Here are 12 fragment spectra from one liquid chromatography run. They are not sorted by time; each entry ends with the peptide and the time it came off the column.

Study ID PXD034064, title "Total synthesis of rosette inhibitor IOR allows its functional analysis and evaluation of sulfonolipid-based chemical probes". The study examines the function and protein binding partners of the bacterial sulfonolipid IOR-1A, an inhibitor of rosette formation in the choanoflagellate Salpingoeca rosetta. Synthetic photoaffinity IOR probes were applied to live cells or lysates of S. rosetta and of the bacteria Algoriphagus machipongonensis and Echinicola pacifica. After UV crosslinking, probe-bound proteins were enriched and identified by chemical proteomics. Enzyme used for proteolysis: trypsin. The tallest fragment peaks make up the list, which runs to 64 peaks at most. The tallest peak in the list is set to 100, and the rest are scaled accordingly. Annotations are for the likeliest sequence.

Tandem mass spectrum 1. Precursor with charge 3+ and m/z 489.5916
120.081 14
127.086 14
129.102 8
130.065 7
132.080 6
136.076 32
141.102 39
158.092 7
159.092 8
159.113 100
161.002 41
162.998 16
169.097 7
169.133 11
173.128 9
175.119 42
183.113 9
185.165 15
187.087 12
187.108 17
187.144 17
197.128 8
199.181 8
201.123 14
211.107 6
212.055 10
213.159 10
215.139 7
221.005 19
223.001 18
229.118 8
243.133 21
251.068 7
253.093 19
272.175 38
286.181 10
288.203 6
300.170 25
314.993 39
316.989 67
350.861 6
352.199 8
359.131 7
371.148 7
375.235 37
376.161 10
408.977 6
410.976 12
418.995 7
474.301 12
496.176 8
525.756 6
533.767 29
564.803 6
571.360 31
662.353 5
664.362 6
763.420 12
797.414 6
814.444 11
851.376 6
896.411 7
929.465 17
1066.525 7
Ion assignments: 175.119 = y1 | 288.203 = y2 | 375.235 = y3 | 474.301 = y4 | 571.360 = y5 | 286.181 = y5^2 | 814.444 = y7 | 929.465 = y8 | 1066.525 = y9 | 533.767 = y9^2 | 187.108 = b2 | 896.411 = b8 | 158.092 = y1-NH3 | 797.414 = y7-NH3 | 169.097 = b2-H2O | 159.113 = a2 | 352.199 = internal TIH | 496.176 = internal HDEN
Peptide: SVTIHDENPVSLR (confidence 0.99)
Eluted at 43.9 min

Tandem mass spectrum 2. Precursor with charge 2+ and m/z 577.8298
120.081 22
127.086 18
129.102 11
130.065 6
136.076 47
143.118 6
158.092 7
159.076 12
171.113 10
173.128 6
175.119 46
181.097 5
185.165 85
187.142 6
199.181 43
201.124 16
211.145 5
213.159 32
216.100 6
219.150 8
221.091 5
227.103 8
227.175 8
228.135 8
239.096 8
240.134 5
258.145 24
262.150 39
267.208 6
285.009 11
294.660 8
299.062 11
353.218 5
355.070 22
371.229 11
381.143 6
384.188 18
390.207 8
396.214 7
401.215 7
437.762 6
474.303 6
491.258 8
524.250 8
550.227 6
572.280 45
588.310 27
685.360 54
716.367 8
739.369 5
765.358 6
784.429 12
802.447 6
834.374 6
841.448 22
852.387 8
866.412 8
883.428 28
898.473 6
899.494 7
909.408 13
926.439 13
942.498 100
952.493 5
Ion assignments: 175.119 = y1 | 401.215 = y3 | 572.280 = y5 | 685.360 = y6 | 784.429 = y7 | 841.448 = y8 | 942.498 = y9 | 213.159 = b2 | 371.229 = b4 | 158.092 = y1-NH3 | 384.188 = y3-NH3 | 353.218 = b4-H2O | 185.165 = a2 | 143.118 = internal LG-CO | 159.076 = internal TG | 171.113 = internal LG | 173.128 = internal VT-CO | 201.124 = internal VT | 227.103 = internal PE | 240.134 = internal VTG-H2O | 258.145 = internal VTG
Peptide: IVTGVLGNPER (confidence 0.99)
Eluted at 47.3 min

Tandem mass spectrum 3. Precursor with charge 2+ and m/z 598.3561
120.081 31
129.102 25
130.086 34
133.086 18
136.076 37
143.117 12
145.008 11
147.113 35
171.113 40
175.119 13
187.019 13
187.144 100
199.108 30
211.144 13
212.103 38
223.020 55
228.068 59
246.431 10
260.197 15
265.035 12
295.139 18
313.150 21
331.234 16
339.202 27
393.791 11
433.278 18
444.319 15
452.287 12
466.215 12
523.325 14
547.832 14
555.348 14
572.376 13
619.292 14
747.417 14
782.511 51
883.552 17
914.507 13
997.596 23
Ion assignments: 147.113 = y1 | 260.197 = y2 | 331.234 = y3 | 444.319 = y4 | 572.376 = y5 | 782.511 = y7 | 883.552 = y8 | 997.596 = y9 | 547.832 = y10^2 | 199.108 = b2 | 313.150 = b3 | 129.102 = y1-H2O | 130.086 = y1-NH3 | 555.348 = y5-NH3 | 433.278 = y8-H2O^2 | 295.139 = b3-H2O | 171.113 = a2 | 339.202 = internal PIQ | 452.287 = internal PIQL | 523.325 = internal PIQLA
Peptide: TPNTPIQLALK (confidence 0.99)
Eluted at 59.5 min

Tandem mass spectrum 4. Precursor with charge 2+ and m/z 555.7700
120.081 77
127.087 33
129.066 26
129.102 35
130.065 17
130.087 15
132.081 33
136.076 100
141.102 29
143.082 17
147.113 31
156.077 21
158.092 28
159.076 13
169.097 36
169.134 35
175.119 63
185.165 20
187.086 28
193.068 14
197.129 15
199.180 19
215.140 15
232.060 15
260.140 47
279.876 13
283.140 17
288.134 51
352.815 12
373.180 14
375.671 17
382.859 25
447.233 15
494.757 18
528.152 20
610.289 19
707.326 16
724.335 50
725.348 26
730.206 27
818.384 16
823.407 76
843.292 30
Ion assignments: 175.119 = y1 | 447.233 = y4 | 610.289 = y5 | 724.335 = y6 | 823.407 = y7 | 288.134 = b2 | 158.092 = y1-NH3 | 373.180 = y3-NH3 | 260.140 = a2 | 136.076 = immonium Y
Peptide: TWVNYGQSR (confidence 0.99)
Eluted at 41.2 min

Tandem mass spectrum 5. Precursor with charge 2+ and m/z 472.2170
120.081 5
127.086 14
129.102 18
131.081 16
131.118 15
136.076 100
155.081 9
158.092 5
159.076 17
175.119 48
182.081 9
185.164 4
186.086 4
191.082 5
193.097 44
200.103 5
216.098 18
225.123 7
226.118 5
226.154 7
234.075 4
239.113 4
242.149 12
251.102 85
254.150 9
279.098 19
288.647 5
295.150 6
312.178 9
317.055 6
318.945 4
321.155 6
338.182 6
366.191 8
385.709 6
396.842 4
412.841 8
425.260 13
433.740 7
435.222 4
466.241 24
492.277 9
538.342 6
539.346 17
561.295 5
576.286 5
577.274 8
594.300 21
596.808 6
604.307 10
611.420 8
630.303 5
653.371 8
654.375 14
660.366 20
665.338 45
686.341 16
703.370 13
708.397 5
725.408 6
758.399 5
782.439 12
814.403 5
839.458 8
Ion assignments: 175.119 = y1 | 338.182 = y2 | 466.241 = y4 | 594.300 = y5 | 665.338 = y6 | 279.098 = b2 | 158.092 = y1-NH3 | 321.155 = y2-NH3 | 577.274 = y5-NH3 | 251.102 = a2 | 186.086 = internal QG | 200.103 = internal AQ | 136.076 = immonium Y
Peptide: DYAQGAYR (confidence 0.98)
Eluted at 25.2 min

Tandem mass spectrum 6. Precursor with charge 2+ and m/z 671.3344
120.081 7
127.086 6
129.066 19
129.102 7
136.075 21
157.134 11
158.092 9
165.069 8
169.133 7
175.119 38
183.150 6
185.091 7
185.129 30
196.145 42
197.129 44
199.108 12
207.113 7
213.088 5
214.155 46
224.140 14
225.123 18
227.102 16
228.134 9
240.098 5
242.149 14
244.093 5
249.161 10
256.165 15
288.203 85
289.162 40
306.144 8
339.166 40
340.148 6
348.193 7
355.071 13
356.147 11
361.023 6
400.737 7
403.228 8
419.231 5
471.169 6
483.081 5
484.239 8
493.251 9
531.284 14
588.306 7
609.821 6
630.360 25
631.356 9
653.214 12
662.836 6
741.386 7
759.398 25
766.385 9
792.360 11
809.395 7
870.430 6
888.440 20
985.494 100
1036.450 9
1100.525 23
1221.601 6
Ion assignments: 175.119 = y1 | 288.203 = y2 | 403.228 = y3 | 531.284 = y4 | 630.360 = y5 | 759.398 = y6 | 888.440 = y7 | 985.494 = y8 | 493.251 = y8^2 | 1100.525 = y9 | 242.149 = b2 | 158.092 = y1-NH3 | 741.386 = y6-H2O | 870.430 = y7-H2O | 224.140 = b2-H2O | 225.123 = b2-NH3 | 339.166 = b3-H2O | 340.148 = b3-NH3 | 1036.450 = b9-H2O | 214.155 = a2 | 185.091 = internal DP-CO | 199.108 = internal PE-CO | 213.088 = internal DP | 227.102 = internal PE | 228.134 = internal VQ | 244.093 = internal QD | 356.147 = internal PEE | 471.169 = internal DPEE
Peptide: QIDPEEVQDLR (confidence 0.99)
Eluted at 52.6 min

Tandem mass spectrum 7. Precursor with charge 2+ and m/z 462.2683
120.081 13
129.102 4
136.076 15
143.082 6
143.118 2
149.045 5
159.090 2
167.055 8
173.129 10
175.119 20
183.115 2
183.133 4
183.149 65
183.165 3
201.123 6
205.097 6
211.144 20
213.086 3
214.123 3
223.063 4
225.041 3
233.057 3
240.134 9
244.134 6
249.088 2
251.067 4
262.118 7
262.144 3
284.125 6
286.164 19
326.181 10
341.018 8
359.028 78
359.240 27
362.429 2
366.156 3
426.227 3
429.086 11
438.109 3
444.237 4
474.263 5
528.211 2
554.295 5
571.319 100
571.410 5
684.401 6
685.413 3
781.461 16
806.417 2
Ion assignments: 175.119 = y1 | 359.240 = y3 | 474.263 = y4 | 571.319 = y5 | 286.164 = y5^2 | 684.401 = y6 | 781.461 = y7 | 143.082 = b2 | 240.134 = b3 | 554.295 = y5-NH3 | 284.125 = internal PDA
Peptide: AAPLPDALR (confidence 0.99)
Eluted at 48.9 min

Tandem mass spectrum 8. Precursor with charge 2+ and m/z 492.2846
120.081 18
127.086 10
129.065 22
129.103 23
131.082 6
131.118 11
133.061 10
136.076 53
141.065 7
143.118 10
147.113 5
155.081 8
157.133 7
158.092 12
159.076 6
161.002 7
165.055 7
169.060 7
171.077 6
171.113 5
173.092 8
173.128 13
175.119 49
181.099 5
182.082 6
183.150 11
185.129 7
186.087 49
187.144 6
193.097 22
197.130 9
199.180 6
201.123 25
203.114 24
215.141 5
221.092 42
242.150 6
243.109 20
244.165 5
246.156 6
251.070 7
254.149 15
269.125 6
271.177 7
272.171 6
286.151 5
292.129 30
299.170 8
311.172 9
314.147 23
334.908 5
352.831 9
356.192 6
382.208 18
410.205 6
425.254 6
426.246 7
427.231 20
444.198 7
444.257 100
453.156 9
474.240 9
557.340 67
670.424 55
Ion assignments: 175.119 = y1 | 246.156 = y2 | 444.257 = y4 | 557.340 = y5 | 670.424 = y6 | 129.065 = b2 | 186.087 = b3 | 314.147 = b4 | 427.231 = b5 | 426.246 = y4-H2O | 410.205 = b5-NH3 | 158.092 = a3 | 286.151 = a4 | 155.081 = internal TA-H2O | 173.092 = internal TA | 242.150 = internal QI | 243.109 = internal GGQ | 299.170 = internal GQI | 356.192 = internal GGQI
Peptide: AGGQIIPTAR (confidence 0.99)
Eluted at 37.8 min

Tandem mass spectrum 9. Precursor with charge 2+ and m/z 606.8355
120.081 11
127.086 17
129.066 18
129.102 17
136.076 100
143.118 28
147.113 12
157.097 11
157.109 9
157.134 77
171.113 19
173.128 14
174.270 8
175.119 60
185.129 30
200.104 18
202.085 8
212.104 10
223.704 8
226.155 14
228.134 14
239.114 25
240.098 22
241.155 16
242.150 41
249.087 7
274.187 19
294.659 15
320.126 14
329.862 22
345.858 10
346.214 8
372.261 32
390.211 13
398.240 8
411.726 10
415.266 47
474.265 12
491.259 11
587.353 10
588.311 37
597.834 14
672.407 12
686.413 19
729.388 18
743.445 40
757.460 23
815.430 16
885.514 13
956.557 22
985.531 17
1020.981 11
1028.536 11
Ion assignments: 175.119 = y1 | 274.187 = y2 | 474.265 = y4 | 587.353 = y5 | 686.413 = y6 | 757.460 = y7 | 885.514 = y8 | 956.557 = y9 | 157.109 = y1-H2O | 239.114 = b2-H2O | 240.098 = b2-NH3 | 597.834 = parent-H2O^2
Peptide: QQAQAVIAEVR (confidence 0.99)
Eluted at 43.2 min

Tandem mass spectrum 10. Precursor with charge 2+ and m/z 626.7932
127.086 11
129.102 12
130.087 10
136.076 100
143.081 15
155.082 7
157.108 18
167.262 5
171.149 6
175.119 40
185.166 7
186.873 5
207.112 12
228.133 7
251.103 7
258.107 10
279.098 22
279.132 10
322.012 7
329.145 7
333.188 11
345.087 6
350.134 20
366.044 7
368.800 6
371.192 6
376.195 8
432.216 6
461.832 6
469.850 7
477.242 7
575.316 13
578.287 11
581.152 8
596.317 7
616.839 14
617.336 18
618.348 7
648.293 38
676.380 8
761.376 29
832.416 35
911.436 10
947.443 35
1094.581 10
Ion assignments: 175.119 = y1 | 432.216 = y3 | 648.293 = y5 | 761.376 = y6 | 832.416 = y7 | 947.443 = y8 | 143.081 = b2 | 157.108 = y1-H2O | 251.103 = internal YD-CO | 258.107 = internal EQ | 279.098 = internal YD | 350.134 = internal AYD | 136.076 = immonium Y
Peptide: AAYDALSEQER (confidence 0.99)
Eluted at 38.8 min

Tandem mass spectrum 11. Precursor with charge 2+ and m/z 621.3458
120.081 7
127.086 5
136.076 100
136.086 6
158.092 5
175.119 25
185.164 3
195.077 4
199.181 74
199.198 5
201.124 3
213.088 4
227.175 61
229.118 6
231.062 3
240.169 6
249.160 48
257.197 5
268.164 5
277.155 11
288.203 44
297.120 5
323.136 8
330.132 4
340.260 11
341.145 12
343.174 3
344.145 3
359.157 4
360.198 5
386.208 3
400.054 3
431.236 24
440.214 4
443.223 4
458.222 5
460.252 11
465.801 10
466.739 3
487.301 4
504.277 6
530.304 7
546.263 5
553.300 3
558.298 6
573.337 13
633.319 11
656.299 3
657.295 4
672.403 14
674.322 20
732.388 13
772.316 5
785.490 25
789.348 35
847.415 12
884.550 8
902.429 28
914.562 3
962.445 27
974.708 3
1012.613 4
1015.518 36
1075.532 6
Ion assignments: 175.119 = y1 | 360.198 = y3 | 431.236 = y4 | 546.263 = y5 | 674.322 = y6 | 789.348 = y7 | 902.429 = y8 | 1015.518 = y9 | 227.175 = b2 | 340.260 = b3 | 158.092 = y1-NH3 | 343.174 = y3-NH3 | 657.295 = y6-NH3 | 772.316 = y7-NH3 | 199.181 = a2 | 201.124 = internal ID-CO | 229.118 = internal ID
Peptide: LILIDQDAGQR (confidence 0.99)
Probably mixed in: YLDDVETDLR, 2+, precursor 619.80. Ions: 277.155 = b2 | 288.203 = y2 | 504.277 = y4 | 633.319 = y5 | 732.388 = y6 | 847.415 = y7 | 962.445 = y8 | 1075.532 = y9
Eluted at 55.5 min

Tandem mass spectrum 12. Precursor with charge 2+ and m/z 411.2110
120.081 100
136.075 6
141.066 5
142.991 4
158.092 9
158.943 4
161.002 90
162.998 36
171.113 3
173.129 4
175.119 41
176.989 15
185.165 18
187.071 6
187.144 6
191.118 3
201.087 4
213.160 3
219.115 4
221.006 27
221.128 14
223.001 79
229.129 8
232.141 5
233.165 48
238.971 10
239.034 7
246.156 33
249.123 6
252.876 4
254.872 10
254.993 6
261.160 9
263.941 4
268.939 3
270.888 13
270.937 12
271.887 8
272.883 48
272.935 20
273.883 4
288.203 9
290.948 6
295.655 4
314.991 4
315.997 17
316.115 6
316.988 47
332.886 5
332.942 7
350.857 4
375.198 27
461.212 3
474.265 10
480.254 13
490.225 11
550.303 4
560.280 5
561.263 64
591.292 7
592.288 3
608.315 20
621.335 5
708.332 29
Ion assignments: 175.119 = y1 | 246.156 = y2 | 375.198 = y3 | 490.225 = y4 | 561.263 = y5 | 708.332 = y6 | 261.160 = b2 | 158.092 = y1-NH3 | 229.129 = y2-NH3 | 233.165 = a2 | 316.115 = internal ADE | 120.081 = immonium F
Peptide: LFADEAR (confidence 0.99)
Eluted at 32.2 min